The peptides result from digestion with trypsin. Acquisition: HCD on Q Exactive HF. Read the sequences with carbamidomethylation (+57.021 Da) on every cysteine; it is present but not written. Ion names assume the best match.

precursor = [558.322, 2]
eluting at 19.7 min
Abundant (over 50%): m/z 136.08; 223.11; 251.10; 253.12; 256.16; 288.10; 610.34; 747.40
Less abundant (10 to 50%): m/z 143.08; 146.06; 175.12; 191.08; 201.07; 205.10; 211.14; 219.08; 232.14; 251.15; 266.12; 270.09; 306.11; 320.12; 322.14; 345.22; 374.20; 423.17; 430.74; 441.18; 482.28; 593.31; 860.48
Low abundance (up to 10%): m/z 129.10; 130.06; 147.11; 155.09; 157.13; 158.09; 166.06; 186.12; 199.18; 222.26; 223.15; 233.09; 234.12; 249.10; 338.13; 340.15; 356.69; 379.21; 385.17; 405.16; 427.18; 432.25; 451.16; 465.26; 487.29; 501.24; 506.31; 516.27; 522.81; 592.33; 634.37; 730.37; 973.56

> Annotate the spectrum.
y6 = 747.40; y5 = 610.34; b3 = 256.16; y6++ = 374.20; y7 = 860.48; y4 = 482.28; y1 = 175.12; y2 = 232.14; y7++ = 430.74; y3 = 345.22; internal-IH = 251.15; y5-NH3 = 593.31; internal-HQ = 266.12; b2 = 143.08; y8 = 973.56; y9++ = 522.81; internal-IH-CO = 223.15; internal-IHQ = 379.21; b5 = 506.31; internal-IHQH = 516.27; y6-NH3 = 730.37; y8++ = 487.29; b6 = 634.37; y4-NH3 = 465.26; y1-NH3 = 158.09

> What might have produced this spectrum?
{"AAIIHQHLGR": 0.99}

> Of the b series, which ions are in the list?
b2, b3, b5 and b6.

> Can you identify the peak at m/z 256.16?
m/z 256.16 = b3; the first 3 residues (AAI), charge 1+.

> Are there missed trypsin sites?
There are none.